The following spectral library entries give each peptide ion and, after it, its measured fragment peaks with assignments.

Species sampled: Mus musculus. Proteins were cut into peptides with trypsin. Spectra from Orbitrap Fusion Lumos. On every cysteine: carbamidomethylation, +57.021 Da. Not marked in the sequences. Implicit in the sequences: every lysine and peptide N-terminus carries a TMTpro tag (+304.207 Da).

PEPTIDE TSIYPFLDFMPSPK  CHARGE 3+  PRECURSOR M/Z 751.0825
110.071;6
120.081;51 = imm F
136.075;38 = imm Y
157.097;9
169.133;5
175.119;6
183.112;4
183.149;13
185.092;7
187.144;6
197.128;7
201.105;29
201.123;5
203.101;6
211.144;8
213.087;4
215.139;8
217.133;16
229.100;20
229.118;11
230.170;23
231.096;5
232.177;4
233.164;4
243.134;4
245.128;14
294.181;29
305.214;24 = intact tag
312.155;8
312.192;9
323.225;5
330.166;6
338.181;4
358.142;28
376.186;4 = int(FLD)
388.288;13
392.246;5
404.283;12
406.262;9 = b1
418.298;8
433.751;9
442.277;8
450.317;4
451.320;74 = y1
471.227;6
473.239;45 = int(PFLD)
493.294;15 = b2
505.330;3
518.325;9
520.305;10
522.356;4
547.340;7
547.370;4
548.372;92 = y2
562.352;7
578.383;11 = a3
580.362;27
588.369;8 = b3-H2O
604.366;6
606.378;52 = b3
614.383;6
616.362;7
628.341;12
635.404;12 = y3
636.303;5
639.379;5
645.388;6
667.373;22
679.430;18
682.406;4
698.416;19
701.415;10
715.419;6
716.427;8
732.457;43 = y4
741.446;12 = a4
743.367;10
768.438;5
769.441;100 = b4
780.457;18
797.484;9
815.494;10
816.441;7
826.498;16
837.478;55
842.435;6
863.498;3 = y5
913.473;5
972.546;19
985.566;4 = a6
1000.541;56
1013.560;14 = b6
1040.630;3
1059.527;4
1241.672;14 = b8
1499.839;4
1882.057;7
1995.138;4
2224.225;6
2371.300;5
Match probability: 99%